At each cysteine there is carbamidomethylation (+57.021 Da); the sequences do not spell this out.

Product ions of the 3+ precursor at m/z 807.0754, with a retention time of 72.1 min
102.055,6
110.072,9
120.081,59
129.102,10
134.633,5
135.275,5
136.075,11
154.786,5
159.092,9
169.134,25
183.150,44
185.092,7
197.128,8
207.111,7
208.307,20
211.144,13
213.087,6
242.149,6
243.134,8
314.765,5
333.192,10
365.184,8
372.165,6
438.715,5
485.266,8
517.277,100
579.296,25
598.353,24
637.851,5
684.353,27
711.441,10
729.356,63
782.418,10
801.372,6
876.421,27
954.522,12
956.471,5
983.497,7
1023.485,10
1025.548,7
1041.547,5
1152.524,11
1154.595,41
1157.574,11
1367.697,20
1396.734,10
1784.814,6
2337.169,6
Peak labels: y_2 +WK 333.192, y_4 +PS 517.277, y_6 +PD 729.356, y_6++ 365.184, y_7 +F 876.421, y_7++ 438.715, y_8 +F 1023.485, y_9 +E 1152.524, b_5 485.266, b_6 +I 598.353, b_7 +L 711.441, b_9 +QD 954.522, b_10 +A 1025.548, b_11 +E 1154.595, b_13 +IE 1396.734, y_1-H2O 129.102, PS internal 185.092, PD internal 213.087, LQ internal 242.149, EL internal 243.134, imm. E 102.055, imm. F 120.081, imm. W 159.092
Putative peptide: KGELGILQDAEIEFFPDPSWK, confident
Modifications: none; Chemical formula: C113H167N25O34; Theoretical neutral mass: 2418.2107 Da; Intensity explained: 61%; Bonds covered: 12 of 20; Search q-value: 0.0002; Source protein: Cytosolic beta-glucosidase (GBA3, Q9H227); Precursor neutral mass: 2418.204 Da; Stretches of unproven order: K1-G5, Q8-D9, P16-D17, P18-S19, W20-K21

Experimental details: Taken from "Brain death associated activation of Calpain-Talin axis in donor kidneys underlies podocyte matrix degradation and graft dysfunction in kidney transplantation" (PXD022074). The sample derives from Homo sapiens. The sample: run type: fraction series; material: kidney cortex biopsy, pooled; fraction: gel slice 13. Digestion: trypsin. What were the spectra measured on? Q Exactive HF.